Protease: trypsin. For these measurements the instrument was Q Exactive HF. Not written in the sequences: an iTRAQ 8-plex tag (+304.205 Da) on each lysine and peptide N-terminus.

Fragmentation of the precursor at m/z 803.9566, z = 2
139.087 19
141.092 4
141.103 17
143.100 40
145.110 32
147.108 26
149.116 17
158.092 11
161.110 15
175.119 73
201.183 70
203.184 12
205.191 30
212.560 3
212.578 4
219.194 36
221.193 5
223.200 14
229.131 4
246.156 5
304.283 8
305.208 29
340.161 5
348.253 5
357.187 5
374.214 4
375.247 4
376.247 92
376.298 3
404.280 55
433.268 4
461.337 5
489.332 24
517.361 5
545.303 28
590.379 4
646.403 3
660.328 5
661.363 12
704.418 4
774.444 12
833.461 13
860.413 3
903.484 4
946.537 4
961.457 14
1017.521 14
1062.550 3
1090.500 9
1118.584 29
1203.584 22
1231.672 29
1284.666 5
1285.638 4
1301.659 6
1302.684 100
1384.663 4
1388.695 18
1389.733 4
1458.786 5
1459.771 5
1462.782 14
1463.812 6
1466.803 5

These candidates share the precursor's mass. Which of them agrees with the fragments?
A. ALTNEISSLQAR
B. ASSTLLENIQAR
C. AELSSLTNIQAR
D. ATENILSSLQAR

Option A.

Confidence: 99%
Annotation: 376.247 [b1], 175.119 [y1], 1118.584 [y10], 1231.672 [y11], 489.332 [b2], 1017.521 [y9], 833.461 [b5], 774.444 [y7], 661.363 [y6], 158.092 [y1-NH3], 461.337 [a2], 348.253 [a1], 357.187 [y3-NH3], 246.156 [y2], 946.537 [b6], 229.131 [y2-NH3], 590.379 [b3], 903.484 [y8], 704.418 [b4], 374.214 [y3]